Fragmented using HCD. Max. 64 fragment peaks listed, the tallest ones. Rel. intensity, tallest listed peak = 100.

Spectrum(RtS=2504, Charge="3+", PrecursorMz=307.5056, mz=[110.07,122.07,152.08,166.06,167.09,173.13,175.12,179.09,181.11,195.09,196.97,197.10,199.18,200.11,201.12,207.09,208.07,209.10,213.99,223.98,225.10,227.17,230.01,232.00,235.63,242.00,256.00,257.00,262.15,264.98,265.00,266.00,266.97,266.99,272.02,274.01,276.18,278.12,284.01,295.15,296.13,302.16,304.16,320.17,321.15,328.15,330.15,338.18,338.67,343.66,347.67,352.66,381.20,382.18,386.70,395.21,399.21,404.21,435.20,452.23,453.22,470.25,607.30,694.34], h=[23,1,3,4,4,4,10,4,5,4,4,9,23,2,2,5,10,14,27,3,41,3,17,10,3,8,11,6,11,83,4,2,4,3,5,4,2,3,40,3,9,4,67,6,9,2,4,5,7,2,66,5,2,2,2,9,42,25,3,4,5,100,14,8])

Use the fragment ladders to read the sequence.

Precursor record: m/z 307.5056 | charge 3+ | neutral mass 919.495 Da.

y-ion ladder, read starting at the C-terminus, from H2O plus a proton (19.018):
y1 175.12: +156.10 = R
y2 262.15: +87.03 = S
y3 399.21: +137.06 = H
y4 470.25: +71.04 = A
y5 607.30: +137.05 = H
y6 694.34: +87.04 = S
Whole peptide (MH+) minus the last y ion: 226.16 = a gap consistent with L/I + L/I

What the steps support is <gap 226.16>SHAHSR; they leave the rest open.

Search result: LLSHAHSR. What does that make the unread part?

LL weighs 226.168, for the gap of 226.16.
Total: 919.499 Da calculated, 919.495 Da from the precursor.

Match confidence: 0.99
Annotated peaks:
175.12 y1
262.15 y2
399.21 y3
200.11 y3(2+)
470.25 y4
235.63 y4(2+)
607.30 y5
304.16 y5(2+)
694.34 y6
347.67 y6(2+)
404.21 y7(2+)
227.17 b2
381.20 y3-18
382.18 y3-17
452.23 y4-18
453.22 y4-17
295.15 y5-18(2+)
338.67 y6-18(2+)
395.21 y7-18(2+)
199.18 a2
173.13 internal LS-28
181.11 internal HA-28
197.10 internal SH-28
201.12 internal LS
207.09 internal SH-18
209.10 internal HA
225.10 internal SH
278.12 internal SHA-18
296.13 internal SHA
320.17 internal LSH-18
338.18 internal LSH
110.07 H immonium